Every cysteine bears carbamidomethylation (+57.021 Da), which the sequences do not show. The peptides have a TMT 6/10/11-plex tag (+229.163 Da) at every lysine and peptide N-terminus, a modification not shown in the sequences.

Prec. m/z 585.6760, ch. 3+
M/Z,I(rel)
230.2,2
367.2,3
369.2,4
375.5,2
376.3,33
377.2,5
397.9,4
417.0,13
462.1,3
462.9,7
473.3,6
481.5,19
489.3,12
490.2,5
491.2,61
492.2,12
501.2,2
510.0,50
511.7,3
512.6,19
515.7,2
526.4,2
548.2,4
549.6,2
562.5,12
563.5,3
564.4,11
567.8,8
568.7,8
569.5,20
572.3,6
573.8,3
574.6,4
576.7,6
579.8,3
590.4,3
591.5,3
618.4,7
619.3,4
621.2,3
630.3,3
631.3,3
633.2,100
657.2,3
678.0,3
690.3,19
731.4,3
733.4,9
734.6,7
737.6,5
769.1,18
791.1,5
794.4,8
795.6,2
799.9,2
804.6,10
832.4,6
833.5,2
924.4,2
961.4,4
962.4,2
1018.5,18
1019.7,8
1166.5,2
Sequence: VLYQVEGFVDK - almost certain, 99%
Elemental formula: C77[13C]8H133N15[15N]2O22
Monoisotopic mass: 1754.0020 Da
Mass error: +2.4 ppm
Cleavages seen: 8 of 10
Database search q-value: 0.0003
From protein: Unconventional myosin-Ib (MYO1B, O43795)
Location: 519-529
Peak identities: y1 (376.3), y2 (491.2), y3 (590.4), y4++ (369.2), y5 (794.4), y5++ (397.9), y6++ (462.1), y7++ (511.7), y9++ (657.2), b4 (733.4), b5 (832.4), b5++ (417.0), b6 (961.4), b6++ (481.5), b7 (1018.5), b7++ (510.0), b9++ (633.2), b10++ (690.3), y2-H2O (473.3), y3-H2O (572.3), y1 13C (377.2), y2 13C (492.2), y5 13C (795.6), b5 13C (833.5), b6 13C (962.4), b7 13C (1019.7)

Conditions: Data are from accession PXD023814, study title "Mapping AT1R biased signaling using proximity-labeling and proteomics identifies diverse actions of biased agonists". The sample derives from Homo sapiens. Sample conditions: material: cells (streptavidin-enriched proximity-labeled proteins); genotype: doxycycline-inducible AT1R-APEX overexpression; extract: biotin-streptavidin enrichment; method: TMT multiplexed labeling, Orbitrap. Protease used: trypsin. Fragmented by CID. The fragment scans are low resolution (about ±0.5 m/z).